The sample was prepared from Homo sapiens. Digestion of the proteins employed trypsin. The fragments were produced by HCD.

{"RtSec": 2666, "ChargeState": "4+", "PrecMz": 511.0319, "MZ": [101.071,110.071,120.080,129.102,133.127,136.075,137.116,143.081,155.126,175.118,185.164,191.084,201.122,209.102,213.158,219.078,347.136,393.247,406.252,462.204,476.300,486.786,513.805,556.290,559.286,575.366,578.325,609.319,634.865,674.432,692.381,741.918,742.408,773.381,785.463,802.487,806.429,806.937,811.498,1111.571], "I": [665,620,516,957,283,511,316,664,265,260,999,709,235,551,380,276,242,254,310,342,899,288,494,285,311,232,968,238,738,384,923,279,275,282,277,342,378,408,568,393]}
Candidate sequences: {"VKAMEVDIEERPKELVR": "90%"}
Modified residues: none
Molecular formula: C88H153N25O28S
Calculated monoisotopic mass: 2040.1038 Da
Intensity explained: 28%
Cleavages seen: 7 of 16
Source protein: Nucleolar protein 16 (NOP16, Q9Y3C1)
Residues: 73-89
Neutral mass: 2040.098 Da
Stretches of unproven order: V1-M4, E10-V16
Fragment ions:
y1: 175.118
y8²⁺: 513.805
b5: 559.286
y9²⁺: 578.325
y10²⁺: 634.865
y11²⁺: 692.381
y12²⁺: 741.918
b7: 773.381
y13²⁺: 806.429
y13²⁺ M+1: 806.937